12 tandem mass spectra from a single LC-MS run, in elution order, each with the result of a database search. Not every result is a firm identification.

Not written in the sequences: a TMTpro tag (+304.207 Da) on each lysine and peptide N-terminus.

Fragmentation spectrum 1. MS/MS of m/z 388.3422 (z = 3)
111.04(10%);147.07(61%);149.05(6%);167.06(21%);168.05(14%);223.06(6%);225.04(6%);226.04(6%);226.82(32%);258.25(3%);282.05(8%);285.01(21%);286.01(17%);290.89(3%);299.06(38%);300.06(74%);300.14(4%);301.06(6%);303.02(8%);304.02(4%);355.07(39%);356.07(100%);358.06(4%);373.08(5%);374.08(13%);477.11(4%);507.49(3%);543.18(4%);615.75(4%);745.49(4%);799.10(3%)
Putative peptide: unknown
Precursor neutral mass: 1162.005 Da

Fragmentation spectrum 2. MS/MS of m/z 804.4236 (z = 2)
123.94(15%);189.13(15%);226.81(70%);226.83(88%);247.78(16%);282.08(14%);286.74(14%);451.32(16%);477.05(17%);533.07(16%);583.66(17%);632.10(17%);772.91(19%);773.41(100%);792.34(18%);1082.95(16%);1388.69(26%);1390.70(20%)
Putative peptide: unassigned
Precursor neutral mass: 1606.833 Da

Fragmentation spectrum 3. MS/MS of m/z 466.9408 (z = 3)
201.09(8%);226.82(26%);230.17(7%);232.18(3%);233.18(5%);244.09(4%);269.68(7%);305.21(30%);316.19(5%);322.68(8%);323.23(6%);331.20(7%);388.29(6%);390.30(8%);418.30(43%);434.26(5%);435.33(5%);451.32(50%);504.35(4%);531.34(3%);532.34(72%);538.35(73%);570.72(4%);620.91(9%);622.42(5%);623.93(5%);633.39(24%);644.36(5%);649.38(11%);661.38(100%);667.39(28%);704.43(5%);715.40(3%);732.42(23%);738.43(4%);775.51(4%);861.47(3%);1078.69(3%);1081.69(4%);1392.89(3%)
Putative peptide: LNEAESK
How sure: high, 95%
Formula: C48[13C]14H105N11[15N]4O20
Explained intensity: 80%
Precursor neutral mass: 1397.801 Da
Order not shown by the fragments: none
Peak annotations:
* 201.09 = internal EA
* 244.09 = internal NE
* 269.68 = y2^2
* 305.21 = cleaved tag
* 390.30 = a1
* 418.30 = b1
* 451.32 = y1
* 504.35 = a2
* 532.34 = b2
* 538.35 = y2
* 633.39 = a3
* 644.36 = b3-NH3
* 649.38 = y3-H2O
* 661.38 = b3
* 667.39 = y3
* 704.43 = a4
* 715.40 = b4-NH3
* 732.42 = b4
* 738.43 = y4
* 861.47 = b5

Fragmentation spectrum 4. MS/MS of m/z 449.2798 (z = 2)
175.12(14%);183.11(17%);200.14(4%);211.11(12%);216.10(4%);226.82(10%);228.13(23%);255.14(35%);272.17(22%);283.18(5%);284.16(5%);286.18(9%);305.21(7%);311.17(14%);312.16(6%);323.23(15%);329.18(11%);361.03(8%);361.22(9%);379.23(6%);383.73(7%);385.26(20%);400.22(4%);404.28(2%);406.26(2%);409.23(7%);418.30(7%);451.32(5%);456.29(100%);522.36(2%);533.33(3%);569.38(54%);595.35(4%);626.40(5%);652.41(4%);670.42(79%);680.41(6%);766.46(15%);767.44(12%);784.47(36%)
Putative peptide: none found
Precursor neutral mass: 896.545 Da

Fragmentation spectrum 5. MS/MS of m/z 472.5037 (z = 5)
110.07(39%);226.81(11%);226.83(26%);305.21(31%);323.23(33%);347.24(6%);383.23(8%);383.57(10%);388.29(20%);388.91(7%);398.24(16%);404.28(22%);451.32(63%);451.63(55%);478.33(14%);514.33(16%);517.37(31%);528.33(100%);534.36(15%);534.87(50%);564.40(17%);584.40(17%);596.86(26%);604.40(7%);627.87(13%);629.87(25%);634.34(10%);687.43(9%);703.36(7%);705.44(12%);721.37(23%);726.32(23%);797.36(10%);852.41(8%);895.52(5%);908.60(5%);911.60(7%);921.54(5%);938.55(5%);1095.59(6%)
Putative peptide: no confident match
Precursor neutral mass: 2357.482 Da

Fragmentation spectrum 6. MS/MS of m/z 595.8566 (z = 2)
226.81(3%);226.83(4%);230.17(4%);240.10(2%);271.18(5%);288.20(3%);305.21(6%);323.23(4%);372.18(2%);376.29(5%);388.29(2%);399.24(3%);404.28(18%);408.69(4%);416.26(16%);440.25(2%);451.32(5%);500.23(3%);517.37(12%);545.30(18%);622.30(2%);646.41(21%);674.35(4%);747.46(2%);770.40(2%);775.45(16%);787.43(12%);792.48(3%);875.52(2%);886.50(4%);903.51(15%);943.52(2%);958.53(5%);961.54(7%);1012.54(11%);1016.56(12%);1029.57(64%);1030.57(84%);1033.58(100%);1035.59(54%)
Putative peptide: VLEEQLR
How sure: high, 85%
Formula: C46[13C]7H92N12[15N]2O16
Explained intensity: 30%
Precursor neutral mass: 1189.699 Da
Order not shown by the fragments: L6-R7
Peak annotations:
* 271.18 = y2-NH3
* 288.20 = y2
* 305.21 = cleaved tag
* 372.18 = internal LEE
* 376.29 = a1
* 399.24 = y3-NH3
* 404.28 = b1
* 416.26 = y3
* 500.23 = internal LEEQ
* 517.37 = b2
* 545.30 = y4
* 646.41 = b3
* 674.35 = y5
* 747.46 = a4
* 770.40 = y6-NH3
* 775.45 = b4
* 787.43 = y6
* 875.52 = a5
* 903.51 = b5

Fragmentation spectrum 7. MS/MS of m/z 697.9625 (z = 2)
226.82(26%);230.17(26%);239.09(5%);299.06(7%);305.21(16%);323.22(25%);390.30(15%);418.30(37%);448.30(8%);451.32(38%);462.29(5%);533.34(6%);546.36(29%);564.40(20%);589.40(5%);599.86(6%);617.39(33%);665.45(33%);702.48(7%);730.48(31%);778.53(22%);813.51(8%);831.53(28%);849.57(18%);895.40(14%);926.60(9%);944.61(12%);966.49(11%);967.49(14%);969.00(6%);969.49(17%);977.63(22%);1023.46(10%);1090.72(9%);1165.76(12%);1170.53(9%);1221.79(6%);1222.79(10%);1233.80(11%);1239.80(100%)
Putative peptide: LQALTLK
How sure: high, 95%
Formula: C52[13C]14H117N11[15N]4O16
Explained intensity: 53%
Precursor neutral mass: 1393.910 Da
Order not shown by the fragments: none
Peak annotations:
* 305.21 = cleaved tag
* 390.30 = a1
* 418.30 = b1
* 451.32 = y1
* 546.36 = b2
* 564.40 = y2
* 589.40 = a3
* 617.39 = b3
* 665.45 = y3
* 702.48 = a4
* 730.48 = b4
* 778.53 = y4
* 813.51 = b5-H2O
* 831.53 = b5
* 849.57 = y5
* 926.60 = b6-H2O
* 944.61 = b6
* 977.63 = y6

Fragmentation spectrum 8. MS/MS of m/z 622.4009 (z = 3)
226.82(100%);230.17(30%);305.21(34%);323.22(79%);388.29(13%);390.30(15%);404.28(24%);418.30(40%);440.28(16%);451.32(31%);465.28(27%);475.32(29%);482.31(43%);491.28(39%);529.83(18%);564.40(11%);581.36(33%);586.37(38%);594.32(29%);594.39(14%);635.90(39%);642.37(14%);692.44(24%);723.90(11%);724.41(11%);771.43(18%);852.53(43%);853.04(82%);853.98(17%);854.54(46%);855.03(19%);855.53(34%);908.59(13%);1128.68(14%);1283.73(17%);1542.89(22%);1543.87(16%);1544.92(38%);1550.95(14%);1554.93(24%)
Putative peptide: KGYTLVIPPLR
How sure: high, 90%
Formula: C76[13C]14H151N17[15N]4O20
Explained intensity: 21%
Precursor neutral mass: 1864.181 Da
Order not shown by the fragments: G2-Y3, P8-R11
Peak annotations:
* 305.21 = cleaved tag
* 465.28 = y4-NH3
* 482.31 = y4
* 529.83 = b4^2
* 586.37 = b5^2
* 635.90 = b6^2
* 692.44 = b7^2
* 908.59 = y8
* 1128.68 = y10

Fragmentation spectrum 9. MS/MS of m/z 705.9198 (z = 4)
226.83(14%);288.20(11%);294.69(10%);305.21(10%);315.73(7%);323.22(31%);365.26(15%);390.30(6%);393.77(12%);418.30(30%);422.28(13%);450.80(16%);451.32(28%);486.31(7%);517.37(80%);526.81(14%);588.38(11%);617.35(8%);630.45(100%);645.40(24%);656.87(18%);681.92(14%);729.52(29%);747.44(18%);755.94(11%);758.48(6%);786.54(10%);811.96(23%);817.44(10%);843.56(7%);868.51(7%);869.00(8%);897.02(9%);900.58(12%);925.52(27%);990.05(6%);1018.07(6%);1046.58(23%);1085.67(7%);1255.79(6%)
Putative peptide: unidentified
Precursor neutral mass: 2819.650 Da

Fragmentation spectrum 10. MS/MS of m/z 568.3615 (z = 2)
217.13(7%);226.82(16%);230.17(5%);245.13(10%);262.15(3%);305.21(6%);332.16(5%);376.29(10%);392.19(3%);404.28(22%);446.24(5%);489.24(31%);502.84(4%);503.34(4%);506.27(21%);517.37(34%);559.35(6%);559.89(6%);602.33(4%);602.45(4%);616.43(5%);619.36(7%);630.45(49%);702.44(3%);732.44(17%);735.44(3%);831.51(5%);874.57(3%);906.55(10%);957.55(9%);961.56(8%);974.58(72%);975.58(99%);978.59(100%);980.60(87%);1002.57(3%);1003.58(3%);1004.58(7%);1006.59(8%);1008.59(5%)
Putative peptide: VLLPFSR
How sure: low, 60%
Precursor neutral mass: 1134.708 Da
Peak annotations:
* 245.13 = y2-NH3
* 262.15 = y2
* 305.21 = cleaved tag
* 332.16 = internal PFS
* 376.29 = a1
* 392.19 = y3-NH3
* 404.28 = b1
* 489.24 = y4-NH3
* 506.27 = y4
* 517.37 = b2
* 559.35 = p-H2O^2
* 602.33 = y5-NH3
* 602.45 = a3
* 619.36 = y5
* 630.45 = b3
* 732.44 = y6
* 874.57 = b5

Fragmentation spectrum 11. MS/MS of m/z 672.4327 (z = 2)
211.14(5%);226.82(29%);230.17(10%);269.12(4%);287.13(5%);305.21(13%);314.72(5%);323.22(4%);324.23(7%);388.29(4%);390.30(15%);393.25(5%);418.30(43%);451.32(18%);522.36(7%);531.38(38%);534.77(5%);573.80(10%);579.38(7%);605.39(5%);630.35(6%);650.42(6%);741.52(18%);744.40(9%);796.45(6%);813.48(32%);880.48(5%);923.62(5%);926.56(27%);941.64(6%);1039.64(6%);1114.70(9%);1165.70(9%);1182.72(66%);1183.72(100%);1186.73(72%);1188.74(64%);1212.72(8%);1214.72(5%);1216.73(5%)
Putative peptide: ILPLLSVER
How sure: high, 85%
Formula: C56[13C]7H111N13[15N]2O16
Explained intensity: 30%
Precursor neutral mass: 1342.851 Da
Order not shown by the fragments: P3-L4, L5-S6, V7-R9
Peak annotations:
* 287.13 = y2-NH3
* 305.21 = cleaved tag
* 324.23 = internal LPL
* 390.30 = a1
* 418.30 = b1
* 531.38 = b2
* 741.52 = b4
* 796.45 = y7-NH3
* 813.48 = y7
* 923.62 = b6-H2O
* 926.56 = y8
* 941.64 = b6

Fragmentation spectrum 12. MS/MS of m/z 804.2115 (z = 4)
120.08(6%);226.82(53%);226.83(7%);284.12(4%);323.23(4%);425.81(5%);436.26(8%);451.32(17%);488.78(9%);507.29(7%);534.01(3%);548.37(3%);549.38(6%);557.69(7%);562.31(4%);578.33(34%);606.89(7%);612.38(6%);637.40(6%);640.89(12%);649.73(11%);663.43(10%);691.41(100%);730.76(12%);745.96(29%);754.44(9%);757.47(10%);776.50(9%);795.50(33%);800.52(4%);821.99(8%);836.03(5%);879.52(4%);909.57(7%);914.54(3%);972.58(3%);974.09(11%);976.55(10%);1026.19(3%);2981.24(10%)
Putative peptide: KIPFEGPLVPDAAFFPQNWK
How sure: very high, 99%
Formula: C137[13C]21H236N28[15N]6O36
Explained intensity: 29%
Precursor neutral mass: 3212.817 Da
Order not shown by the fragments: K1-I2, P3-E5, P7-L8, P10-A13, P16-N18
Peak annotations:
* 120.08 = imm F
* 284.12 = internal EGP
* 425.81 = b2^2
* 451.32 = y1
* 488.78 = y5^2
* 562.31 = y6^2
* 612.38 = b5^2
* 637.40 = y2
* 640.89 = b6^2
* 745.96 = b8^2
* 795.50 = b9^2
* 972.58 = b13^2
* 976.55 = y5

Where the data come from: The biological material was derived from Bdellovibrio bacteriovorus HD100. Recorded for this sample: strain: HD100 and K-12 MG1655; material: cell pellet; genotype: wild type; medium: Ca/HEPES buffer. Proteolytic enzyme: trypsin. Measured on Orbitrap Fusion Lumos.